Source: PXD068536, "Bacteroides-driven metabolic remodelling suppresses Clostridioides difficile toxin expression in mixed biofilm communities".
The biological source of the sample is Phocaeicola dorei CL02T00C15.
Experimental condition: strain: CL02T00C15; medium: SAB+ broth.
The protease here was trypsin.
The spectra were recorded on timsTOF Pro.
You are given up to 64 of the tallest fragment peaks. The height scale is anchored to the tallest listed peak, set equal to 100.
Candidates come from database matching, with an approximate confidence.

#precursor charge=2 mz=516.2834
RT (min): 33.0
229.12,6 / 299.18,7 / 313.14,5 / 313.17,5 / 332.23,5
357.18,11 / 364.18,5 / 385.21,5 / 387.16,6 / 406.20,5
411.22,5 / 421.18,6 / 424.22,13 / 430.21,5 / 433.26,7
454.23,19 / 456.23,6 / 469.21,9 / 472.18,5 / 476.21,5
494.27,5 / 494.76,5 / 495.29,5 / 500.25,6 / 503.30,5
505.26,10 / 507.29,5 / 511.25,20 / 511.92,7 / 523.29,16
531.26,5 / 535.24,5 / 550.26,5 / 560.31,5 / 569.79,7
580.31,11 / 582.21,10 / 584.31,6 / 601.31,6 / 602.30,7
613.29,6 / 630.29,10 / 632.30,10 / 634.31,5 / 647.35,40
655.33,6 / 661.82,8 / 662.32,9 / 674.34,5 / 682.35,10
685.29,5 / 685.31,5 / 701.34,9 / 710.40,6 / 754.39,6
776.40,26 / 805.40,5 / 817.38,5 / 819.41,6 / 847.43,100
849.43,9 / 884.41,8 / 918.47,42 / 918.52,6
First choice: LAAEMNALAK, 0.99
Mods: none; Chemical formula: C44H78N12O14S; Theoretical neutral mass: 1030.5481 Da; Mass error: +4.0 ppm; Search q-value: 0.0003; Observed mass: 1030.552 Da
Matched peaks: b4 (385.21) | y8²⁺ (424.22) | MNAL internal (430.21) | a6 (602.30) | b6 (630.29) | y6 (647.35) | b7 (701.34) | y7 (776.40) | y8 (847.43) | y9 (918.47)